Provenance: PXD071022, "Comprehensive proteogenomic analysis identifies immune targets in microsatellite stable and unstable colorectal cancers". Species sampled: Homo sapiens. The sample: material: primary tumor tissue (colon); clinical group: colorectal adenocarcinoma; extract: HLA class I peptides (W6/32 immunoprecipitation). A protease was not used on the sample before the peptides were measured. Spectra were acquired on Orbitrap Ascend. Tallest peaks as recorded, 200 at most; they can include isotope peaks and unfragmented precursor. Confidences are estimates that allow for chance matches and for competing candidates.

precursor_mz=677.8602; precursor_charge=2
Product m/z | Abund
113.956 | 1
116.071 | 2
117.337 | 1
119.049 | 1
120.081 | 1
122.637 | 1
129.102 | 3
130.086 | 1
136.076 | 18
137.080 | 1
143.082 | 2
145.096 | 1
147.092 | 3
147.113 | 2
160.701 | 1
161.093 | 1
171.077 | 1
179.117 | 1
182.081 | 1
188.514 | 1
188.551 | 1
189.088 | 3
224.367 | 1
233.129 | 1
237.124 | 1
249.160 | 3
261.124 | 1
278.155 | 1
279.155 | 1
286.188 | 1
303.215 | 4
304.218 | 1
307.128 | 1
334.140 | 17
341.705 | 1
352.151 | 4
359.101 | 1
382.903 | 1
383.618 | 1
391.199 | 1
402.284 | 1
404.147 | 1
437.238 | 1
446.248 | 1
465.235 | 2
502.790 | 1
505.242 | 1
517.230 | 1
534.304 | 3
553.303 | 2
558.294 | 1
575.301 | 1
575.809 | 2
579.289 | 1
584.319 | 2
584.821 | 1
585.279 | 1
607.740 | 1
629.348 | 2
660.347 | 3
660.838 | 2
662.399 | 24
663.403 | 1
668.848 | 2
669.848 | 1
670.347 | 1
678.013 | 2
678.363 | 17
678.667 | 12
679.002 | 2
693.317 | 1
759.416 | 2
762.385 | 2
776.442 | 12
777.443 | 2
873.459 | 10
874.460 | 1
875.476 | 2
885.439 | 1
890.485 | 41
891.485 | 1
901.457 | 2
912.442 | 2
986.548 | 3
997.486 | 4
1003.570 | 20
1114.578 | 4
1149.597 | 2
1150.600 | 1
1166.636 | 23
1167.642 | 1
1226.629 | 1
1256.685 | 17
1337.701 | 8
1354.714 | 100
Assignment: STYLNNPYVRK (0.99)
Chemical formula: C61H95N17O18 | Theoretical neutral mass: 1353.7041 Da | Matched intensity: 70% | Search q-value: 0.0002 | Protein: Lysosomal protective protein (CTSA, P10619) | Protein positions: 338-348 | Neutral mass: 1353.706 Da | Residues whose order the peaks leave open: S1-T2, P7-Y8
Explained peaks:
mz,ion
129.102,y1-H2O
130.086,y1-NH3
136.076,immonium Y
137.080,immonium Y 13C
147.113,y1
161.093,a2
171.077,b2-H2O
189.088,b2
233.129,int(PY-CO)
261.124,int(PY)
286.188,y2-NH3
303.215,y2
304.218,y2 13C
334.140,b3-H2O
352.151,b3
391.199,int(YLN)
402.284,y3
437.238,a4
465.235,b4
505.242,int(YLNN)
575.301,y9-NH3(2+)
662.399,y5
663.403,y5 13C
693.317,b6
759.416,y6-NH3
776.442,y6
777.443,y6 13C
873.459,y7-NH3
874.460,y7-NH3 13C
890.485,y7
891.485,y7 13C
986.548,y8-NH3
1003.570,y8
1149.597,y9-NH3
1150.600,y9-NH3 13C
1166.636,y9
1167.642,y9 13C
1354.714,precursor